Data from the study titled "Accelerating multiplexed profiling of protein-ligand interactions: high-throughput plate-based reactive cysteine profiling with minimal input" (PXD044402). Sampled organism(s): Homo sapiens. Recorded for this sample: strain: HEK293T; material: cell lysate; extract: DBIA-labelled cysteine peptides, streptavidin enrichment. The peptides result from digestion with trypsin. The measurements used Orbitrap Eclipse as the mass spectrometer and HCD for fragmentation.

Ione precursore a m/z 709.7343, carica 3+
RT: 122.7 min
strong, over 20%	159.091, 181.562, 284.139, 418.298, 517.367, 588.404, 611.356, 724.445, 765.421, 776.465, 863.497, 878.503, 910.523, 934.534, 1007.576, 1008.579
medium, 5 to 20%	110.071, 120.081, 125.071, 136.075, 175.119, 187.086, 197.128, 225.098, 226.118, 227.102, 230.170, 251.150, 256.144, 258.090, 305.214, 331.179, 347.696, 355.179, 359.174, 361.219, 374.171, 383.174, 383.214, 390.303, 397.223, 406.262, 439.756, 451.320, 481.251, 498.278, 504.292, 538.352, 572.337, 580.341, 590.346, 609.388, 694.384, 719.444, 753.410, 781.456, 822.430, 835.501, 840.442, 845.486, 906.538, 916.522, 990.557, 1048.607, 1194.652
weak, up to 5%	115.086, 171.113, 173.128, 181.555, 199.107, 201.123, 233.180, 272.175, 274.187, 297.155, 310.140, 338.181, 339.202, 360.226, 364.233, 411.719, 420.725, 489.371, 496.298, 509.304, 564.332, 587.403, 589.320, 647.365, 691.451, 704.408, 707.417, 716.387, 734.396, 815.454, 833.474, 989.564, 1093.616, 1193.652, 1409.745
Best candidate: [+304.2071]-LVAMGSAWPWLLHSVR
ID confidence: near certain, 99%
Runners-up: none
Modifications: a TMTpro tag on the N-terminus | Chemical formula: C94[13C]7H156N24[15N]2O22S | Error: +1.3 ppm | Bond coverage: 15 of 15 | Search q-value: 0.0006 | Measured neutral mass: 2126.181 Da
Ions assigned:
ion	m/z
y1 +R	175.119
y2 +V	274.187
y3 +S	361.219
y4 +H	498.278
y5 +L	611.356
y6 +L	724.445
y7 +W	910.523
y8 +P	1007.576
y8^2	504.292
y9 +W	1193.652
b1 +[+304.2071]-L	418.298
b2 +V	517.367
b3 +A	588.404
b4 +M	719.444
b5 +G	776.465
b6 +S	863.497
b7 +A	934.534
y4-NH3	481.251
y6-NH3	707.417
y8-H2O	989.564
y8-NH3	990.557
b6-H2O	845.486
b7-H2O	916.522
a1	390.303
a2	489.371
a4	691.451
a6	835.501
a7	906.538
int(VA)	171.113
int(HS)	225.098
int(LH)	251.150
int(WP-CO)	256.144
int(WP)	284.139
int(LHS)	338.181
int(VAMG)	359.174
int(LLH)	364.233
int(PWL)	397.223
int(PWLLH)	647.365
int(PWLLHS)	734.396
imm. H	110.071
imm. W	159.091
tag ion	305.214
y8 iso1	1008.579